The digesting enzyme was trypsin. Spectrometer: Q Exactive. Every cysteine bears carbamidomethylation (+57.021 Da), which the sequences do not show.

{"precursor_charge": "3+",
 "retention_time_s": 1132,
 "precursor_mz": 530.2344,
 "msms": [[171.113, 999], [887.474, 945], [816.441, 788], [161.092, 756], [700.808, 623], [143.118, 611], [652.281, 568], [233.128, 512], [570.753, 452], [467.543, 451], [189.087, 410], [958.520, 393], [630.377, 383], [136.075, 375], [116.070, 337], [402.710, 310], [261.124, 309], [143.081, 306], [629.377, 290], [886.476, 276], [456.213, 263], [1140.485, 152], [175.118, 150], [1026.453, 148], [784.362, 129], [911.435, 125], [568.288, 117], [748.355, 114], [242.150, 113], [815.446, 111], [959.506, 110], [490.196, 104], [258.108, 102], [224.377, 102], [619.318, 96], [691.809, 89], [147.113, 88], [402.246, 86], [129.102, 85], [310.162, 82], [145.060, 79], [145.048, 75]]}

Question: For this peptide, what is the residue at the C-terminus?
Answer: Serine, written S.

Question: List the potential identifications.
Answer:
* TSPYNDYEGRKDGS - 0.99

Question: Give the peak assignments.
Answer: 619.318 (y6), 310.162 (y6 2+), 748.355 (y7), 911.435 (y8), 456.213 (y8 2+), 1026.453 (y9), 1140.485 (y10), 570.753 (y10 2+), 652.281 (y11 2+), 700.808 (y12 2+), 467.543 (y12 3+), 189.087 (b2), 145.060 (y2-H2O), 691.809 (y12-H2O 2+), 161.092 (a2), 490.196 (internal PYND), 136.075 (immonium Y)
Probable second peptide in the scan: VAAGEVQVQR, charge 2, m/z 528.79; its peaks: 171.113 (b2), 175.118 (y1), 242.150 (b3), 402.246 (y3), 629.377 (y5), 886.476 (y8)